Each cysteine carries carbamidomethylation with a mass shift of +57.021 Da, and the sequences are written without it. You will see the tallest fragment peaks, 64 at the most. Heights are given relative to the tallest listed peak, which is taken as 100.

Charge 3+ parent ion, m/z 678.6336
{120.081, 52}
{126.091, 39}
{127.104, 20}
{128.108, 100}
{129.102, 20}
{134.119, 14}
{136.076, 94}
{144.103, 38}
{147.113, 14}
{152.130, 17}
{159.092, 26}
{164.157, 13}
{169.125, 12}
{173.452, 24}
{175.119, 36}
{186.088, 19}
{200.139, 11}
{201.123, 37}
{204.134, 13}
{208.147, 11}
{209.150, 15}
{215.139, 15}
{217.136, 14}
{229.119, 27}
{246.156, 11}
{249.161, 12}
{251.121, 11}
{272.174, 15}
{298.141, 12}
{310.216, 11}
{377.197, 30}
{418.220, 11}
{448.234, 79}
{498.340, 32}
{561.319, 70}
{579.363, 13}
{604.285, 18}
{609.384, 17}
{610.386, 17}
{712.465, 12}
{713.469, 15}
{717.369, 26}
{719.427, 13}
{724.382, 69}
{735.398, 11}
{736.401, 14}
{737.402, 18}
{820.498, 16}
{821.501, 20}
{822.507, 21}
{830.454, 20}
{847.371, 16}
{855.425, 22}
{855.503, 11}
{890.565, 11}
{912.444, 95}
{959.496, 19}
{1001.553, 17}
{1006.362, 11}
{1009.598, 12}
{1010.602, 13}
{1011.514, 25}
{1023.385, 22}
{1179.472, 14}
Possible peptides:
  ANFNGECTEVGMYLAMAR [99%]
Modifications: only the fixed ones; Molecular formula: C85H132N24O28S3; Theoretical neutral mass: 2032.8805 Da; Precursor error: -0.8 ppm; Intensity explained: 45%; Bond coverage: 10 of 17
Identified fragments: 120.081 -> imm(F); 136.076 -> imm(Y); 175.119 -> y1; 186.088 -> b2; 201.123 -> internal EV-CO; 229.119 -> internal EV; 246.156 -> y2; 377.197 -> y3; 448.234 -> y4; 561.319 -> y5; 724.382 -> y6; 855.425 -> y7; 912.444 -> y8; 1006.362 -> b9-NH3; 1011.514 -> y9; 1023.385 -> b9; 1179.472 -> b11

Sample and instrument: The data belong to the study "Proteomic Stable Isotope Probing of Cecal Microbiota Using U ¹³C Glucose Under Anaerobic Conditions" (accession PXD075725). Digested with trypsin. Acquired on Orbitrap Fusion Lumos with HCD.